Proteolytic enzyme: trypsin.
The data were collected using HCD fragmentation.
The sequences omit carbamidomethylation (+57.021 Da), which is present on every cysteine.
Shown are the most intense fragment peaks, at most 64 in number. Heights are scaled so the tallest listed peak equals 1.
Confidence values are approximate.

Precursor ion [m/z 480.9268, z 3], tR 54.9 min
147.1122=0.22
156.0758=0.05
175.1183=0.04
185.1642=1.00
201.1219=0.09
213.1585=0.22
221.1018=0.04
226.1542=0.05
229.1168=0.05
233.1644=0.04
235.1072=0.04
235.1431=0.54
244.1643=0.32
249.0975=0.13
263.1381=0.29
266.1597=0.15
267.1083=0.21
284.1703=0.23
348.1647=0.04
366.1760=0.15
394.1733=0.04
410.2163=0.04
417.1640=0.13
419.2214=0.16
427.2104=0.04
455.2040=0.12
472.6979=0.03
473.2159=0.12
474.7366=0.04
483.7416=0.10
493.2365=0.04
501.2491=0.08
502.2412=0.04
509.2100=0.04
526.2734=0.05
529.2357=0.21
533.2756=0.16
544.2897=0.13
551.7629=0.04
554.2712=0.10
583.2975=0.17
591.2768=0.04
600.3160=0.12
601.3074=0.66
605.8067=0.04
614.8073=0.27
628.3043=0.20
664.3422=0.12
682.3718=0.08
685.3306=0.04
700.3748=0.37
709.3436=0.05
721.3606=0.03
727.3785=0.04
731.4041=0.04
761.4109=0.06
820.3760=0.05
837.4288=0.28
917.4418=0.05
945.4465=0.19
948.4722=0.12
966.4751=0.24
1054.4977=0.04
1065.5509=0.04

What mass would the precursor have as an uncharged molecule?
By the relation M = (m/z − 1.00728) × 3, M is 1439.759 Da.

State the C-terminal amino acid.
Lysine, written K.

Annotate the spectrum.
y(1) = 147.1122; a(2) = 185.1642; internal VE-28 = 201.1219; b(2) = 213.1585; internal VE = 229.1168; internal VY-28 = 235.1431; internal EH-18 = 249.0975; internal VY = 263.1381; y(2)-18 = 266.1597; internal EH = 267.1083; y(2) = 284.1703; internal VEH-18 = 348.1647; internal VEH = 366.1760; y(7)^2 = 419.2214; internal GPYH = 455.2040; y(8)-18^2 = 474.7366; y(8)^2 = 483.7416; y(4)-18 = 526.2734; internal YVEH = 529.2357; y(9)^2 = 533.2756; y(4) = 544.2897; y(5) = 601.3074; y(10)-18^2 = 605.8067; y(10)^2 = 614.8073; y(11)^2 = 664.3422; y(6) = 700.3748; y(7) = 837.4288; y(8)-18 = 948.4722; y(8) = 966.4751; y(9) = 1065.5509

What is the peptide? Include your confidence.
IVYVEHVGPYHK
Posterior probability: 99%
Could also be: -

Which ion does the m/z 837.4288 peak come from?
It is y(7) at m/z 837.4288: the last 7 residues (HVGPYHK), charge 1+.

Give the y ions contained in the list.
y1, y2, y4, y5, y6, y7, y8, y9, y10 and y11.

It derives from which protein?
AraC family transcriptional regulator (B9G79_05490, A0A1Z3N6J2, Bdellovibrio bacteriovorus), residues 41 to 52.

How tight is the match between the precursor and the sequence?
The m/z should be 480.9260 in theory, so the error is +1.7 ppm.